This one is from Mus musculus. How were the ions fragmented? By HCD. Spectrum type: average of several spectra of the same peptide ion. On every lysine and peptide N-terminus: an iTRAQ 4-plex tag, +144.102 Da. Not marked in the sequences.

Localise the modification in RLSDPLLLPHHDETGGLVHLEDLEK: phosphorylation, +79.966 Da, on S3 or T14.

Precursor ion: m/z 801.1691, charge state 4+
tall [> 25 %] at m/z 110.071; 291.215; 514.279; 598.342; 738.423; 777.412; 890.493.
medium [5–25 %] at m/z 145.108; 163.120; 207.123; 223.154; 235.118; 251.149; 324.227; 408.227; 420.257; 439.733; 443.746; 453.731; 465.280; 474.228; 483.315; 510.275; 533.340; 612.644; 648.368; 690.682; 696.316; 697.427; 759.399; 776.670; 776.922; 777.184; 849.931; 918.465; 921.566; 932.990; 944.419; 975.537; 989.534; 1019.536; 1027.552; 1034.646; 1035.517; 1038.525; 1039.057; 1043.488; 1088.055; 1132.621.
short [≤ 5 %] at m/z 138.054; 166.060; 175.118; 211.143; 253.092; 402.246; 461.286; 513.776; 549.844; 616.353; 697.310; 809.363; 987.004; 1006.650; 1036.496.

The modification is placed on S3, which gives RLS[+79.9663]DPLLLPHHDETGGLVHLEDLEK. Ion(s) y17+++ at 690.682, b4+ at 696.316 and y15++ at 918.465: match for S3, no match for T14.

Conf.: secure, 99%
Fragment ions: imm. H at 110.071, tag ion at 145.108, PH-CO internal at 207.123, PL internal at 211.143, HL-CO internal at 223.154, PH internal at 235.118, HL internal at 251.149, HD internal at 253.092, y1+ at 291.215, PLL internal at 324.227, y2-H2O+ at 402.246, y2+ at 420.257, b6++ at 453.731, b7-H3PO4++ at 461.286, b3-H3PO4+ at 483.315, b7++ at 510.275, y7++ at 514.279, y3+ at 533.340, b4-H3PO4+ at 598.342, y15+++ at 612.644, y4+ at 648.368, y17+++ at 690.682, b4+ at 696.316, b4+ isotope at 697.310, y5-H2O+ at 759.399, precursor-H3PO4++++ at 776.670, precursor-H3PO4++++ isotope at 776.922, precursor-H3PO4++++ 2nd isotope at 777.184, y5+ at 777.412, y14++ at 849.931, y6+ at 890.493, y15++ at 918.465, b7-H3PO4+ at 921.566, b16-H3PO4++ at 932.990, b17-H3PO4++ at 989.534, b7+ at 1019.536, y7+ at 1027.552, b8-H3PO4+ at 1034.646, y17++ at 1035.517, b17++ at 1038.525, b18-H3PO4++ at 1039.057, b18++ at 1088.055, b8+ at 1132.621